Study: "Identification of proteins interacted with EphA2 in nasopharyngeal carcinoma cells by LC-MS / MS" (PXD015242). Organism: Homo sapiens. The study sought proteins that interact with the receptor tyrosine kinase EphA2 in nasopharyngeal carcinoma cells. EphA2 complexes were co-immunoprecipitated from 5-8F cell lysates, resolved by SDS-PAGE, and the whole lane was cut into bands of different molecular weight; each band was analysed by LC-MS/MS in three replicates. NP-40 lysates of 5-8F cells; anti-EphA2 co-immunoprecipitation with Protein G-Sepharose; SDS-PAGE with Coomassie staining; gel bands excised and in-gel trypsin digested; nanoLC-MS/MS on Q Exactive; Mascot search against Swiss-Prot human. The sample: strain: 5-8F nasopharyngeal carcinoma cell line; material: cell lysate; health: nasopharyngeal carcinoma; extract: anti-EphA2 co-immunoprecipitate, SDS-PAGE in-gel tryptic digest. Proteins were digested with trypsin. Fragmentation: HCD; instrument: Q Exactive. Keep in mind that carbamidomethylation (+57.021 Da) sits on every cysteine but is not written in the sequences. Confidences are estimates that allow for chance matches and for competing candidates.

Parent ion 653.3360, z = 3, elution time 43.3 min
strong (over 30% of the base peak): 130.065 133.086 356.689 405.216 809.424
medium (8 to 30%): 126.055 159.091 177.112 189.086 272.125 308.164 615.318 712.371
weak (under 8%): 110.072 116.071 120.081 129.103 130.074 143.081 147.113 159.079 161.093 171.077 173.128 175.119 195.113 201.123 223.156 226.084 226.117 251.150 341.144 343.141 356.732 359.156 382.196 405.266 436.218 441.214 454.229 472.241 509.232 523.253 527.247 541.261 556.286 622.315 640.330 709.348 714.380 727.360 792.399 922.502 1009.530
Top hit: STTSLSVSWSIPPPQQSR (confidence 0.90)
PTMs: none
Molecular formula: C85H136N24O29
Calculated monoisotopic mass: 1956.9905 Da
Precursor error: -2.2 ppm
Backbone bonds with an ion: 7 of 17
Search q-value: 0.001
Species: Homo sapiens
Residues the ladder does not order: S1-T2, T3-W9, P14-S17
Fragment matches: 159.091 W immonium, 161.093 a2, 171.077 b2-H2O, 173.128 int(SL-CO), 175.119 y1, 189.086 b2, 195.113 int(PP), 201.123 int(SL), 226.117 int(PQ), 272.125 b3-H2O, 308.164 y5^2, 356.689 y6^2, 359.156 b4-H2O, 405.216 y7^2, 472.241 b5-H2O, 615.318 y5, 712.371 y6, 792.399 y7-NH3, 809.424 y7, 922.502 y8, 1009.530 y9